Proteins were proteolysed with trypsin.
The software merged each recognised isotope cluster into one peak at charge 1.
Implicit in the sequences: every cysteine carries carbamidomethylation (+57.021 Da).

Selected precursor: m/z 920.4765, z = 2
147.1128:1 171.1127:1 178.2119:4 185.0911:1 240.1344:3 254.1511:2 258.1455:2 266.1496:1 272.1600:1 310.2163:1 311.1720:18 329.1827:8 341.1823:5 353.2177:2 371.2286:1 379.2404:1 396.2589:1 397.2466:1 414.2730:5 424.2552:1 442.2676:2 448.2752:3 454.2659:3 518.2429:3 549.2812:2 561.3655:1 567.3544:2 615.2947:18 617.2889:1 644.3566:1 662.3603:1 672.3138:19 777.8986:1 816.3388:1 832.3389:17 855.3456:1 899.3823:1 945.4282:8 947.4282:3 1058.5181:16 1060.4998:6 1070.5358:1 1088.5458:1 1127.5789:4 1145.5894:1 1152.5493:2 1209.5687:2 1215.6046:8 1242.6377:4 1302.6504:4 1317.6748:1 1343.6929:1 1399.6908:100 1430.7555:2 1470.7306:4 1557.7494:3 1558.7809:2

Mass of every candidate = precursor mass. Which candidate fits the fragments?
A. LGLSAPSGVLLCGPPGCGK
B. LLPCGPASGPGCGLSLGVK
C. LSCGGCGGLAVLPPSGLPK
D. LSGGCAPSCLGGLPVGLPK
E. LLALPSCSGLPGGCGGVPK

A, peptide LGLSAPSGVLLCGPPGCGK. Ion types: b and y; matched: 10 for A, 1 for B, 2 for C, 3 for D and 1 for E.

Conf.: very high
Identified fragments: y1 = 147.1128, y5 = 518.2429, y6 = 615.2947, y7 = 672.3138, y8 = 832.3389, y9 = 945.4282, y10 = 1058.5181, b2 = 171.1127, b4 = 371.2286, b5 = 442.2676, b4-H2O = 353.2177, b5-H2O = 424.2552, a5 = 414.2730, int GLS-H2O = 240.1344, int LSA-H2O = 254.1511, int GLS = 258.1455, int LSA = 272.1600, int GLSA = 329.1827, int PSGV = 341.1823, int PSGVL = 454.2659, int PSGVLL = 567.3544